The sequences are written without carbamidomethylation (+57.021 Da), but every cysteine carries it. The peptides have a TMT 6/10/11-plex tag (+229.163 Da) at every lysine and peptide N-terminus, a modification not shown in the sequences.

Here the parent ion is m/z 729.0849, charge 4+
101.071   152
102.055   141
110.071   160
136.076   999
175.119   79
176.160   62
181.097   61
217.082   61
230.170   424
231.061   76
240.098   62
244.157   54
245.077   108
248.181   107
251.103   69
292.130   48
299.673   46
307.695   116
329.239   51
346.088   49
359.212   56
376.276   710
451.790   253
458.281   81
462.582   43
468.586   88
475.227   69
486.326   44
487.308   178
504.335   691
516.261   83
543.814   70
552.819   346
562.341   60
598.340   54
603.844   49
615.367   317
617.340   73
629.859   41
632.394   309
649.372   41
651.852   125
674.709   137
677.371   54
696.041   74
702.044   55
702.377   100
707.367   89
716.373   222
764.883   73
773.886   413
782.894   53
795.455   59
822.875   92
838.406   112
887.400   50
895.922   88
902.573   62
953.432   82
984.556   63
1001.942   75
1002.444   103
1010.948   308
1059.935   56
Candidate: KSLDSDES(+79.97)EDEDDDYQQK [0.95]; alternatively KSLDS(+79.97)DESEDEDDDYQQK [0.05]
The site of the modification is ambiguous.
Mods: phosphorylation on S8 | Monoisotopic mass: 2912.3057 Da | Precursor mass error: +1.6 ppm | Share of listed intensity explained: 74% | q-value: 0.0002 | Protein's organism: Rattus norvegicus | Neutral mass: 2912.310 Da
Matched peaks (top candidate): 376.276 = y1; 504.335 = y2; 632.394 = y3; 795.455 = y4; 902.573 = b4; 451.790 = b4++; 552.819 = b6++; 617.340 = b7++; 822.875 = b10++; 887.400 = b11++; 1059.935 = b14++; 486.326 = y2-H2O; 487.308 = y2-NH3; 244.157 = y2-NH3++; 615.367 = y3-NH3; 543.814 = b6-H2O++; 651.852 = b8-H3PO4++; 716.373 = b9-H3PO4++; 773.886 = b10-H3PO4++; 838.406 = b11-H3PO4++; 895.922 = b12-H3PO4++; 953.432 = b13-H3PO4++; 1010.948 = b14-H3PO4++; 217.082 = internal DE-CO; 231.061 = internal DD; 245.077 = internal DE; 292.130 = internal YQ; 346.088 = internal DDD; 101.071 = immonium Q; 102.055 = immonium E; 136.076 = immonium Y; 230.170 = cleaved tag

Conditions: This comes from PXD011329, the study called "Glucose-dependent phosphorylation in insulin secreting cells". Material from Rattus norvegicus was analysed. Sample conditions: strain: INS-1E; material: cell lysate; medium: Krebs-Ringer bicarbonate HEPES buffer; extract: TiO2 phosphopeptide-enriched; multiplexed conditions: high glucose 16.7 mM and low glucose 2.5 mM at 5, 30 and 60 min. The digestion used trypsin. Measured on LTQ Orbitrap Elite.